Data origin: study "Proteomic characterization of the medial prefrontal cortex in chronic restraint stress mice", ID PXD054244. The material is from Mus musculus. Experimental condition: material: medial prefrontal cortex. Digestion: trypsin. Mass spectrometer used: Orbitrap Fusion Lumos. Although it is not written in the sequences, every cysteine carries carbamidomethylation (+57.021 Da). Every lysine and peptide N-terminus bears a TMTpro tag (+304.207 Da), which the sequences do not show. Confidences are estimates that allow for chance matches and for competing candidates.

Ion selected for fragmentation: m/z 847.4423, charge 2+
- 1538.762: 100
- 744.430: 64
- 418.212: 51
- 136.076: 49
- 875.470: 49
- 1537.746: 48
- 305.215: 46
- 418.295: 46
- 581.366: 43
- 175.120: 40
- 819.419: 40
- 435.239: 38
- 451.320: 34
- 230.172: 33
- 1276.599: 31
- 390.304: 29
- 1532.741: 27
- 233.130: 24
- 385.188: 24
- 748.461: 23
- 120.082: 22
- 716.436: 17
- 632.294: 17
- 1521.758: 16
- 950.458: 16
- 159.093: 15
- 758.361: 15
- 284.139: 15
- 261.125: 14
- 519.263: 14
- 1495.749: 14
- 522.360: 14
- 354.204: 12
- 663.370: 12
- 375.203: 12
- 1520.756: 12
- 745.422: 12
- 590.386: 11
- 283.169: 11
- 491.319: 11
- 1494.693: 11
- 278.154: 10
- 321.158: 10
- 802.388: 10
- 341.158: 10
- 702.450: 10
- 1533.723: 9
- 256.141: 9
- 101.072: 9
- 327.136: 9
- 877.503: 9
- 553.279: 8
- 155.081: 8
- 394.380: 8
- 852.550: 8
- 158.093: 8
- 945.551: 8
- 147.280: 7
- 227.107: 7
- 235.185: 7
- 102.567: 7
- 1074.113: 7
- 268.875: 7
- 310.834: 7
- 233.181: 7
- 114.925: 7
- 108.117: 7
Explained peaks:
* 744.430 = b3
* 418.212 = y3-NH3
* 136.076 = imm. Y
* 875.470 = b4
* 305.215 = cleaved tag
* 581.366 = b2
* 175.120 = y1
* 819.419 = y6
* 435.239 = y3
* 1276.599 = y9
* 390.304 = a1
* 233.130 = int(PY-CO)
* 385.188 = int(PWT)
* 716.436 = a3
* 950.458 = y7
* 159.093 = imm. W
* 284.139 = int(PW)
* 261.125 = int(PY)
* 519.263 = y4-NH3
* 321.158 = y2-NH3
* 802.388 = y6-NH3
* 327.136 = int(YY)
* 158.093 = y1-NH3
Top hit: IYYMPWTPYR
Confidence: confident
PTMs: only the fixed ones
Theoretical neutral mass: 1692.8659 Da
Share of listed intensity explained: 49%
Source protein: Adhesion G protein-coupled receptor L3 (Adgrl3, Q80TS3)
Protein positions: 237-246
Taxon: Mus musculus
Neutral mass: 1692.870 Da